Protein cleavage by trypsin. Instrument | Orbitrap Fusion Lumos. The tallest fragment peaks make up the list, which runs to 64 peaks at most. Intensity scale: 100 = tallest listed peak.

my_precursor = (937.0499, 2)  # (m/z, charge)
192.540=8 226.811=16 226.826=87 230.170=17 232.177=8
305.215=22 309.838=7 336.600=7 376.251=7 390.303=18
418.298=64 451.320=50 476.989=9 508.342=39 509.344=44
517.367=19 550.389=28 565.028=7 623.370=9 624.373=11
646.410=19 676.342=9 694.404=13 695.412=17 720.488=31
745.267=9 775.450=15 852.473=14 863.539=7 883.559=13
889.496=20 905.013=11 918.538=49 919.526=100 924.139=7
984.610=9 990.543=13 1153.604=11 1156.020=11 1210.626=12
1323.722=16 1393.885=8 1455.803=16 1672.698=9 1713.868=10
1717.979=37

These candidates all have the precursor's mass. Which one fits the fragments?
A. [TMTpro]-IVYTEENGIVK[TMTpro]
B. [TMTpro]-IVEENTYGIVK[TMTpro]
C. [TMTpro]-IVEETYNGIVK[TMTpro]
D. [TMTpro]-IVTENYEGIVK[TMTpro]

The answer is B.

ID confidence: 99%
Peak identities: 305.215 -> intact tag | 390.303 -> a1 | 418.298 -> b1 | 451.320 -> y1 | 517.367 -> b2 | 550.389 -> y2 | 646.410 -> b3 | 720.488 -> y4 | 775.450 -> b4 | 883.559 -> y5 | 889.496 -> b5 | 984.610 -> y6 | 990.543 -> b6 | 1153.604 -> b7 | 1210.626 -> b8 | 1323.722 -> b9 | 1455.803 -> y10